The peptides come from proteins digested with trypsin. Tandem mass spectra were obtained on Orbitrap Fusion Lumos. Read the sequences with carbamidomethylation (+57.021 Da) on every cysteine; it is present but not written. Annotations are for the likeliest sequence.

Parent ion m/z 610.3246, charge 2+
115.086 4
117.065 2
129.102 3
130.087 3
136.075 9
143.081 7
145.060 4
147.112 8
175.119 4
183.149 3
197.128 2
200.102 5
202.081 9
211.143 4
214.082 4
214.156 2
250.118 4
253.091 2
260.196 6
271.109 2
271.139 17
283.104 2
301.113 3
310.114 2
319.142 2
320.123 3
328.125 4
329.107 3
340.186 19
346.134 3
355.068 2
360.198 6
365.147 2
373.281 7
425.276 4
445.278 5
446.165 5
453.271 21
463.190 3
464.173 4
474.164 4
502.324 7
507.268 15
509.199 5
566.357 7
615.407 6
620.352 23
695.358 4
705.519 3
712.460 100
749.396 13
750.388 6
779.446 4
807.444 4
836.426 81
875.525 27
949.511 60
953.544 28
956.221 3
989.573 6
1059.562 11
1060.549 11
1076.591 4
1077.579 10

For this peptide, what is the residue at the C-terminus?
Arginine (R)

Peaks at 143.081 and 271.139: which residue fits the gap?
The gap amounts to 128.058; the matching residue is glutamine (Q) at residue mass 128.059.

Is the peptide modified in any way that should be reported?
No, none.

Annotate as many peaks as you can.
y1+ +R at 175.119, y3+ +AN at 360.198, y4+ +F at 507.268, y5+ +I at 620.352, y6+ +E at 749.396, y7+ +S at 836.426, y8+ +L at 949.511, y9+ +Q at 1077.579, b2+ +AA at 143.081, b3+ +Q at 271.139, y9-H2O+ at 1059.562, y9-NH3+ at 1060.549, a2+ at 115.086, internal AQ at 200.102

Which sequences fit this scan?
AAQLSEIFANR
Certainty: near certain, 99%
Other contenders: none in contention

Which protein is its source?
2,3-bisphosphoglycerate-independent phosphoglycerate mutase (gpmI, P64269), residues 261 to 271.

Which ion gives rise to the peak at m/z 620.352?
The identity of the m/z 620.352 peak is y5+: the last 5 residues (IFANR), charge 1+.

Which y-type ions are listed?
y1, y3, y4, y5, y6, y7, y8 and y9.

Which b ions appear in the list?
b2 and b3.